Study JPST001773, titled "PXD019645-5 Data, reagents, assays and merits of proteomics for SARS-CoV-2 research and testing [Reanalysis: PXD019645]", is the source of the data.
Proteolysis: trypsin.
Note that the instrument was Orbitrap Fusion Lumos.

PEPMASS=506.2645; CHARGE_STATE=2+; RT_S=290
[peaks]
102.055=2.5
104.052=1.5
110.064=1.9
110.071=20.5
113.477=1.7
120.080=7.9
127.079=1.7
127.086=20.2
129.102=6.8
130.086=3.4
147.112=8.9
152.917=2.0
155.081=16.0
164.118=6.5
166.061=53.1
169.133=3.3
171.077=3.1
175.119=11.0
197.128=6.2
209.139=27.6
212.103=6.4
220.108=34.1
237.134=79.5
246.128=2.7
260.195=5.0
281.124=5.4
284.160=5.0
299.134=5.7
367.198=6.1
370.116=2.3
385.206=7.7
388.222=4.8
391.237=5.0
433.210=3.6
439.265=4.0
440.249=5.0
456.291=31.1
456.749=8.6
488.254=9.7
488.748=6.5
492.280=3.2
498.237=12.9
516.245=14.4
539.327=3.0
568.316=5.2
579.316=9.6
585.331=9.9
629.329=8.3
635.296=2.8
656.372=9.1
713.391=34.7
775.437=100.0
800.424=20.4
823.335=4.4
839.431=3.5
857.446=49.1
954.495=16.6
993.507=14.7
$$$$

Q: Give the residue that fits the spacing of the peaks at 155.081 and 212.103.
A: Measured gap 57.022 versus residue mass 57.021: a match to glycine (G).

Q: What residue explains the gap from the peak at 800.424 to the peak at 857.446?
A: The observed gap, 57.022, agrees with the residue mass of glycine (G), 57.021.

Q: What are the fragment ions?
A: [(102.055, "imm(E)"), (127.086, "a2"), (155.081, "b2"), (175.119, "y1"), (212.103, "b3"), (281.124, "b4-H2O"), (299.134, "b4"), (439.265, "y4-NH3"), (456.291, "y4"), (585.331, "y5"), (656.372, "y6"), (713.391, "y7"), (800.424, "y8"), (839.431, "y9-H2O"), (857.446, "y9"), (954.495, "y10")]

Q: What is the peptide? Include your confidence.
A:
1) GPGSGAEPALR [0.99]

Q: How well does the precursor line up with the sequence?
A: Error -0.1 ppm vs. calculated m/z 506.2645.

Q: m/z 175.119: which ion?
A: Peak m/z 175.119 -> y1: the last residue (R), charge 1+.

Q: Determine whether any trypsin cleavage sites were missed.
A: It has none.

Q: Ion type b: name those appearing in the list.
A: b2, b3 and b4.